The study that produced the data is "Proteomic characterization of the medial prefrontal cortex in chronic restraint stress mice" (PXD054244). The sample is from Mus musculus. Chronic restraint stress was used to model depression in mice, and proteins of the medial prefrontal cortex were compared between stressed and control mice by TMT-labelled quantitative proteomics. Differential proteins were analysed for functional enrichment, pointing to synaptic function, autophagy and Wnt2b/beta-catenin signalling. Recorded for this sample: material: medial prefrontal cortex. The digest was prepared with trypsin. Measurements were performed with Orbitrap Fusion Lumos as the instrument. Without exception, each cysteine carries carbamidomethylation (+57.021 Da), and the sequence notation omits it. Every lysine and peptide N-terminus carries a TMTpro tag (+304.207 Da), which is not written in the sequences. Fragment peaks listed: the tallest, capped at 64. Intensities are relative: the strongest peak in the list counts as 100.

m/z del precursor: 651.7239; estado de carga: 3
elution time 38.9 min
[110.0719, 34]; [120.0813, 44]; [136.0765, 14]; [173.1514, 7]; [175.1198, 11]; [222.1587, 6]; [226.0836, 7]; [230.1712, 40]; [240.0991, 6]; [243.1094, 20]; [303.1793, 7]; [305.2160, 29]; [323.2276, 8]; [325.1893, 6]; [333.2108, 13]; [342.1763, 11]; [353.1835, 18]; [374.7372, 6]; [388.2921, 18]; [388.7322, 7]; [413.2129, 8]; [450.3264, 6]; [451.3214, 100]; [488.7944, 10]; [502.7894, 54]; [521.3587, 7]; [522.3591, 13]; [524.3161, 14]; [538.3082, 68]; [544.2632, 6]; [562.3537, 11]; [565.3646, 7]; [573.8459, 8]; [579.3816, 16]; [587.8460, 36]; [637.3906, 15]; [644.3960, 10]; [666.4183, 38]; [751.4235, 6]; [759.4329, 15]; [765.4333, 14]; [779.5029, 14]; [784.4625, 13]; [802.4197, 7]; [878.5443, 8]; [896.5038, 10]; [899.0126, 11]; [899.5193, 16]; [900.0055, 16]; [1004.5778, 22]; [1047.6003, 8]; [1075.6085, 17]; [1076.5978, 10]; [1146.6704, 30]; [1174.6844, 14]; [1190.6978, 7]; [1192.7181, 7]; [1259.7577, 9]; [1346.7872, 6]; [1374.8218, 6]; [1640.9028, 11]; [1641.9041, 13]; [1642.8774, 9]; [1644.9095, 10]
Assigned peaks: 305.2160 cleaved tag, 325.1893 y3-NH3²⁺, 388.7322 b4²⁺, 451.3214 y1, 502.7894 b6²⁺, 538.3082 b7²⁺, 562.3537 y2-NH3, 579.3816 y2, 587.8460 b8²⁺, 644.3960 b9²⁺, 666.4183 y3, 759.4329 b4-NH3, 779.5029 y4, 1004.5778 b6, 1075.6085 b7, 1174.6844 b8, 1374.8218 b10
Candidate: RVSEVEAVLSQK - very likely, 90%
PTMs: only the fixed ones | Formula: C73[13C]14H151N19[15N]4O26 | Calculated monoisotopic mass: 1952.1552 Da | Mass error: -2.7 ppm | Bond coverage: 7 of 11 | Species: Mus musculus | Observed mass: 1952.150 Da | Order taken from the database: R1-E4, V5-E6